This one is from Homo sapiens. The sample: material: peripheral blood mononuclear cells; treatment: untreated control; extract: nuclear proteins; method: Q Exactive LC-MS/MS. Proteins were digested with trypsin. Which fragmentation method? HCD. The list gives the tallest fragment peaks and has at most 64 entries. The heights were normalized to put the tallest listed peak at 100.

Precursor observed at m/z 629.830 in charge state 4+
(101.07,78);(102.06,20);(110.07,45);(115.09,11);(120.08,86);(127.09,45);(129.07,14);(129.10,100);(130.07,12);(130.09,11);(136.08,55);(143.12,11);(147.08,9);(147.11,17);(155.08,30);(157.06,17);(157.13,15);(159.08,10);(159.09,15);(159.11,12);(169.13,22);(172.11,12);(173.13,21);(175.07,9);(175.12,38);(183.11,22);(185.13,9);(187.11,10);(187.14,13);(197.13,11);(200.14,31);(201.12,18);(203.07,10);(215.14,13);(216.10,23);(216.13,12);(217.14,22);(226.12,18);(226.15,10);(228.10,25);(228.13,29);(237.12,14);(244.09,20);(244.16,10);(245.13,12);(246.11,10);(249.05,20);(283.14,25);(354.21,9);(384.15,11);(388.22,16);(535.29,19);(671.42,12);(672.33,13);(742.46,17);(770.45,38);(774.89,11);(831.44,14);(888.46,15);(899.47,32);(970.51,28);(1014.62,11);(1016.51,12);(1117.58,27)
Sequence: GPQVSSALNLDTSKFAGGLHFSGPK picked at isotope +1 - good, 90%
Intensity explained: 49%; Residues the ladder does not order: G1-P2, V4-L8, D11-K14, G17-H20, S22-G23
Ions assigned:
* 101.07 = imm. Q
* 110.07 = imm. H
* 120.08 = imm. F
* 127.09 = a2
* 129.10 = y1-18
* 130.09 = y1-17
* 147.11 = y1
* 155.08 = b2
* 226.15 = y2-18
* 228.10 = int. SSA-18
* 228.13 = int. GGL
* 244.16 = y2
* 246.11 = int. SSA
* 283.14 = b3
* 388.22 = y4
* 535.29 = y5
* 774.89 = y15^2+
* 831.44 = y16^2+
* 888.46 = y17^2+
* 899.47 = y9
* 970.51 = y10
* 1117.58 = y11